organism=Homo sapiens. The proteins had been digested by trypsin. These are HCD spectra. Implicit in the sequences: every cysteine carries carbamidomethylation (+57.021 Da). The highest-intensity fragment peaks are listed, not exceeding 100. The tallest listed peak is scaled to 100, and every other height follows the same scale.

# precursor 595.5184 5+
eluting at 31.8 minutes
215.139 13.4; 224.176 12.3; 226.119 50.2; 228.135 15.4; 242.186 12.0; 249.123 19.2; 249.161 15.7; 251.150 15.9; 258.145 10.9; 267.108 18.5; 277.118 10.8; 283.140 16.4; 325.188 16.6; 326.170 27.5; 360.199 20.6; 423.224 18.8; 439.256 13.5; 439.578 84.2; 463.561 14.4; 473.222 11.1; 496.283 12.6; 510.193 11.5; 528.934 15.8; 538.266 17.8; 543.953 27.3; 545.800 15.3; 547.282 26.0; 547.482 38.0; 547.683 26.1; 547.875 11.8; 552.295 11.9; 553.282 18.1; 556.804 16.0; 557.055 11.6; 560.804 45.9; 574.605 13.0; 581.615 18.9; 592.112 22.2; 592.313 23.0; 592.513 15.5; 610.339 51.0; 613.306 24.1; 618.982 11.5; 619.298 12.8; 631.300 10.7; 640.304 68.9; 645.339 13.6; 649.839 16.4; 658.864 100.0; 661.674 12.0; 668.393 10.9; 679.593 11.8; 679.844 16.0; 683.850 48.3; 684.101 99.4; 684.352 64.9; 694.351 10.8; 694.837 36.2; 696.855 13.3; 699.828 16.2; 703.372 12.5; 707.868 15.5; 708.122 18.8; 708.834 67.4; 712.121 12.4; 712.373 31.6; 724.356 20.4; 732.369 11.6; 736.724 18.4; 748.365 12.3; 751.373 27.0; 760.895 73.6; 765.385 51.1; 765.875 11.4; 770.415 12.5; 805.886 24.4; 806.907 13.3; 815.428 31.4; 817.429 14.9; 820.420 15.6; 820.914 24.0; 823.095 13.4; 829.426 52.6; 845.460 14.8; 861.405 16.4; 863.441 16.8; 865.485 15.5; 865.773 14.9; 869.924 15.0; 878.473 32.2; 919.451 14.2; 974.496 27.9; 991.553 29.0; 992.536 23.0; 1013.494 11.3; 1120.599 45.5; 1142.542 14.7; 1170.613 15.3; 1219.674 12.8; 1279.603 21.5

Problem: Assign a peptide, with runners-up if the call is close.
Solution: KIHENEKRLEAGDHPVELLARDFEK
Estimated confidence: secure, 99%
Competing matches: nothing close

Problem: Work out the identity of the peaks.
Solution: y3 (423.224), y5 (694.351), y6 (765.385), y7 (878.473), y8 (991.553), y8 2+ (496.283), y9 (1120.599), y9 2+ (560.804), y10 (1219.674), y10 2+ (610.339), y11 2+ (658.864), y11 3+ (439.578), y22 3+ (865.773), y23 5+ (547.282), b2 (242.186), b6 (751.373), b13 2+ (760.895), b14 2+ (829.426), b14 3+ (553.282), b17 3+ (661.674), y2-H2O (258.145), y6-NH3 (748.365), y9-NH3 2+ (552.295), b2-H2O (224.176), b14-H2O 2+ (820.420), b14-NH3 2+ (820.914), precursor-NH3 5+ (592.112), internal-PVE (326.170), internal-PVEL (439.256), internal-HENE (510.193), y23 5+ 13C (547.482), y23 5+ 13C2 (547.683), precursor-NH3 5+ 13C (592.313), precursor-NH3 5+ 13C2 (592.513)